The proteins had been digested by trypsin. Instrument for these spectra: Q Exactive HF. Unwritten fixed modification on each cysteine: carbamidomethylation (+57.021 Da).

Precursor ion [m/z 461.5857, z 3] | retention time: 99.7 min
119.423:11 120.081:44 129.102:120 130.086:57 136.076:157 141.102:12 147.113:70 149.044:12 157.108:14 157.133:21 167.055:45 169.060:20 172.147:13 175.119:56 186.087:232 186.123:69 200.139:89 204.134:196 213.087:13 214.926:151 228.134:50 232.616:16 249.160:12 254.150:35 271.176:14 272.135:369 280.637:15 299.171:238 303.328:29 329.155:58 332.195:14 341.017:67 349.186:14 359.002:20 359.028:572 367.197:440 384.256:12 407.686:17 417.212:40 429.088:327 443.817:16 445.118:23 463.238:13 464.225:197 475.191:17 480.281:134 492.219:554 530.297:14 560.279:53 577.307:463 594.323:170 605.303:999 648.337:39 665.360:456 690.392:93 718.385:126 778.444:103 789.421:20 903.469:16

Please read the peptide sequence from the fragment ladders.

For precursor m/z 461.5857 and charge 3+: neutral mass 1381.735 Da.

y series, C-terminal end first, starting from the mass of water plus a proton (19.018):
y1 147.113: +128.095 = K
y2 204.134: +57.021 = G
y3 367.197: +163.063 = Y
y4 480.281: +113.084 = L/I
y5 594.323: +114.042 = N
y6 665.360: +71.037 = A
y7 778.444: +113.084 = L/I
How far from the last y ion to MH+? 604.30 = an unread stretch

The b ladder begins at 1.007 (a proton) and is read from the N-terminus:
b2 272.135: +271.128 = a gap, perhaps D + R
b3 329.155: +57.020 = G
b4 492.219: +163.064 = Y
b5 605.303: +113.084 = L/I
b6 718.385: +113.082 = L/I
b7 789.421: +71.036 = A
b8 903.469: +114.048 = N

These singly charged ions give only part of the sequence: [gap 271.128]GYLLANLYGK. Read L as L or I.

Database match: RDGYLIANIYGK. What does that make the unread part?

271.128: RD, 271.128 by calculation
Total: 1381.735 Da calculated, 1381.735 Da from the precursor.

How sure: 0.99
Peak annotations: 129.102 y1-H2O | 130.086 y1-NH3 | 136.076 imm(Y) | 147.113 y1 | 186.087 internal-AN | 186.123 y2-H2O | 200.139 internal-NI-CO | 204.134 y2 | 228.134 internal-NI | 272.135 b2 | 299.171 internal-IAN | 329.155 b3 | 349.186 y3-H2O | 367.197 y3 | 464.225 a4 | 475.191 b4-NH3 | 480.281 y4 | 492.219 b4 | 577.307 a5 | 594.323 y5 | 605.303 b5 | 648.337 y6-NH3 | 665.360 y6 | 690.392 a6 | 718.385 b6 | 778.444 y7 | 789.421 b7 | 903.469 b8